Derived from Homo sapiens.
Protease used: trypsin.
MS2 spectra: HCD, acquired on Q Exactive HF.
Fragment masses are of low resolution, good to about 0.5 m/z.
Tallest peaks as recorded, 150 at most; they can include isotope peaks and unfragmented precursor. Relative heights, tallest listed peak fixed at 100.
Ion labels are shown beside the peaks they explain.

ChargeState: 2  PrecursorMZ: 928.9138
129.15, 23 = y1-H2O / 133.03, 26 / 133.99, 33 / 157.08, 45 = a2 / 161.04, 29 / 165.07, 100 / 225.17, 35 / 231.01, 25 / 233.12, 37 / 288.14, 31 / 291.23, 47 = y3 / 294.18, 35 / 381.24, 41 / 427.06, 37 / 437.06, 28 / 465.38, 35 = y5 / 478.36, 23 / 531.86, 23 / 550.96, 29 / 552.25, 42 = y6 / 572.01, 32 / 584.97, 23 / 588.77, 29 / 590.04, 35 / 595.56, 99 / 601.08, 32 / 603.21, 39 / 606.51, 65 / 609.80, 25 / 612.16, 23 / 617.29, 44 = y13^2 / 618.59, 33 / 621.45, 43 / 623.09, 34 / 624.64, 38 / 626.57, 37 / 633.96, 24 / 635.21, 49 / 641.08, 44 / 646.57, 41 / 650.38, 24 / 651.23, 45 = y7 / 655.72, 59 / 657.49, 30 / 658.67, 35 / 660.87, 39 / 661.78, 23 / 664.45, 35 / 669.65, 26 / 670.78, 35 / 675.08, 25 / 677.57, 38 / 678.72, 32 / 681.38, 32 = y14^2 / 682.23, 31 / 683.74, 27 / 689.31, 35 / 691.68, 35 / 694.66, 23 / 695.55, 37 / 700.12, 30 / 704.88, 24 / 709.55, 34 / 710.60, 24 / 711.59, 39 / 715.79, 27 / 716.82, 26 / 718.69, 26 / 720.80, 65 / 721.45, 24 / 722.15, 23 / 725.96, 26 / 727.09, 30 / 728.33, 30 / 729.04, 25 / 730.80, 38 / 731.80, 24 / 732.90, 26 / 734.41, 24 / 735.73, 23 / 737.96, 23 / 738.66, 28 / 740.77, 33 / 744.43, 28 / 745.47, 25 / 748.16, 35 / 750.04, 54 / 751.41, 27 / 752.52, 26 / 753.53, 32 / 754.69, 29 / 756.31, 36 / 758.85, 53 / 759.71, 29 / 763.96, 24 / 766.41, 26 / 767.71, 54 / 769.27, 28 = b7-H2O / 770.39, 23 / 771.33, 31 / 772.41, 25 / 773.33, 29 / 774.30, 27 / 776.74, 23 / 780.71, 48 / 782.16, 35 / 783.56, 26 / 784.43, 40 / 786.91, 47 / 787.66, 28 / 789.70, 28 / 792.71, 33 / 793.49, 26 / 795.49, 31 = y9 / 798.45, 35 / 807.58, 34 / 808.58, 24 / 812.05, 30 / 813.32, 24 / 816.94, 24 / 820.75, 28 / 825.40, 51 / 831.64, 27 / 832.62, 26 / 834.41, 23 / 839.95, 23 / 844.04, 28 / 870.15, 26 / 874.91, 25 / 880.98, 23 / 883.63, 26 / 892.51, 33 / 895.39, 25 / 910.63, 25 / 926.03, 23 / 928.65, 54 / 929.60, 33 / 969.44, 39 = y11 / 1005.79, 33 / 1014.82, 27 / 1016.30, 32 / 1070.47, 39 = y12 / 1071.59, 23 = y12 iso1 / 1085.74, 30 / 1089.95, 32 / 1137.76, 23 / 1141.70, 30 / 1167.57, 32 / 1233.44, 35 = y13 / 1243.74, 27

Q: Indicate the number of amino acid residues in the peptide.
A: Peptide length = 19 residues.

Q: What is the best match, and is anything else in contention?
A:
#1 PSSHSQYTSSGSVSSSGSK 0.99

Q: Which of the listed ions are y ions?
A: y3, y5, y6, y7, y9, y11, y12, y13 and y14.

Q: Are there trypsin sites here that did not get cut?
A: None.

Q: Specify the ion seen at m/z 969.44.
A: m/z 969.44 is assigned as y11, that is, the last 11 residues (SSGSVSSSGSK), charge 1+.